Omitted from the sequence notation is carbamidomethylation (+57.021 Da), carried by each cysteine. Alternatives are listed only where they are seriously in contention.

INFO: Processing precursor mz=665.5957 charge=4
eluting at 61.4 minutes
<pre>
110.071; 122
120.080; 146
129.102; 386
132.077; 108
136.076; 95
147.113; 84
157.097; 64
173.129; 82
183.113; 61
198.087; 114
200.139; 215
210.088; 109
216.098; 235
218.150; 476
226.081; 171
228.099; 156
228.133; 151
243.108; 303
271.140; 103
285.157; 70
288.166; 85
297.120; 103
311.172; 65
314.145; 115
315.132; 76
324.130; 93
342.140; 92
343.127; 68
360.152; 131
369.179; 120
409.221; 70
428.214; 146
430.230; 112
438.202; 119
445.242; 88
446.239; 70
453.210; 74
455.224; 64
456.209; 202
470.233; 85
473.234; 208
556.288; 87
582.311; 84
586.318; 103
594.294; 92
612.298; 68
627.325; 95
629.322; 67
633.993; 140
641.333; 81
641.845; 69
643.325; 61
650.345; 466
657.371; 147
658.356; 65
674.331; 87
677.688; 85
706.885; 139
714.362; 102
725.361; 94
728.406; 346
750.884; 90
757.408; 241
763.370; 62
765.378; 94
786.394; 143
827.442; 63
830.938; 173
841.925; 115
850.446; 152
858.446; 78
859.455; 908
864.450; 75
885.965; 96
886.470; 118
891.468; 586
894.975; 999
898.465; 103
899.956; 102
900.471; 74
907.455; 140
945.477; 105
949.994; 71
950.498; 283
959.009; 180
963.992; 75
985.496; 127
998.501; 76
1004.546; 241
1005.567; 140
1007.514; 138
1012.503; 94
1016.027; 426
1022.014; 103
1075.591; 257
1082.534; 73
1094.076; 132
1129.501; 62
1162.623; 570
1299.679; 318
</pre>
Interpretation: GSTNLGVNQAGFTLHSAIYAARPDAK
Est. probability: 99%
Modified residues: none; Chemical formula: C116H183N35O37; Precursor mass error: +0.9 ppm; Matched intensity: 72%; Cleavages seen: 19 of 25; Protein: Alpha-adducin (Add1, Q63028); Protein positions: 210-235; Organism: Rattus norvegicus; Observed mass: 2658.354 Da; Stretches of unproven order: G1-N4, G6-V7, A21-R22, P23-D24
Interpreted peaks: immonium H 110.071, immonium F 120.080, y1-H2O 129.102, immonium Y 136.076, y1 147.113, internal-GV 157.097, internal-TN-H2O 198.087, y2-H2O 200.139, internal-TN 216.098, y2 218.150, b3-H2O 228.099, internal-NL 228.133, internal-NQ 243.108, internal-GVN 271.140, y5-NH3++ 285.157, internal-NQA 314.145, b4-H2O 342.140, b4-NH3 343.127, b4 360.152, internal-LHSA 409.221, y4 430.230, a5 445.242, y8++ 446.239, b5-H2O 455.224, b5-NH3 456.209, b5 473.234, b7-NH3 612.298, b7 629.322, y12-H2O++ 641.333, y12++ 650.345, y6 657.371, y19+++ 677.688, y13++ 706.885, b8-H2O 725.361, y7 728.406, y14++ 757.408, y15++ 830.938, y16-H2O++ 850.446, y16++ 859.455, y17-H2O++ 885.965, y17-NH3++ 886.470, y8 891.468, y17++ 894.975, y18-H2O++ 949.994, y18-NH3++ 950.498, y18++ 959.009, y9 1004.546, y19-NH3++ 1007.514, y19++ 1016.027, y10 1075.591, y21++ 1094.076, y11 1162.623, y12 1299.679

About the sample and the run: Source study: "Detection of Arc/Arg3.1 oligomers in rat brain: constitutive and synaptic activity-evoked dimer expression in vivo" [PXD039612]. Taxonomy: Rattus norvegicus. Proteolysis was carried out with trypsin. Instrument used: Orbitrap Exploris 480. Fragmentation used: HCD.